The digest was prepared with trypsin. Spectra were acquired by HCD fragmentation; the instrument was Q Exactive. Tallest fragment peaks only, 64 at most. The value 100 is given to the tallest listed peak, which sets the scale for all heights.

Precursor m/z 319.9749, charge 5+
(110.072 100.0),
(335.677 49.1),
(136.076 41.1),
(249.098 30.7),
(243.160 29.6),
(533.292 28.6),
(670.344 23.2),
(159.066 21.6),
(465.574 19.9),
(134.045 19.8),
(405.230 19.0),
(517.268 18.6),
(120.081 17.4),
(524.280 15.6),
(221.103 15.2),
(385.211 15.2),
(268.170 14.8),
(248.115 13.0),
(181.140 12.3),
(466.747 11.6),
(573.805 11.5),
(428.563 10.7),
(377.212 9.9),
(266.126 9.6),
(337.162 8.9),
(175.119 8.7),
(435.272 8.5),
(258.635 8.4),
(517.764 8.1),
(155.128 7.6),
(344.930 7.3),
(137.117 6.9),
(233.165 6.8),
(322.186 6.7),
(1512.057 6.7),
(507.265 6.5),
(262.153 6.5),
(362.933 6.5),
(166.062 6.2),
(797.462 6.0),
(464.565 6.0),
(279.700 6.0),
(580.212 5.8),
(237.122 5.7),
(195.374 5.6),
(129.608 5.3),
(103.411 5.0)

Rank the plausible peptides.
1. LAQHITYVHQHSR[Label:13C(6)]	high, 99%

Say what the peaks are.
y1: 181.14
y2: 268.17
y3: 405.23
y4: 533.29
y5: 670.34
y5(2+): 335.68
y6(2+): 385.21
y7(2+): 466.75
y8(2+): 517.27
y9(2+): 573.81
y10(3+): 428.56
y4-NH3(2+): 258.64
internal-QH: 266.13
internal-AQH: 337.16
H immonium: 110.07
Y immonium: 136.08

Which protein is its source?
DNA replication licensing factor MCM7 (MCM7, P33993), residues 533 to 545.

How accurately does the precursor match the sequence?
Calculated m/z 319.9758 implies an error of -2.7 ppm.

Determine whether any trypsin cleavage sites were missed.
Count: 0.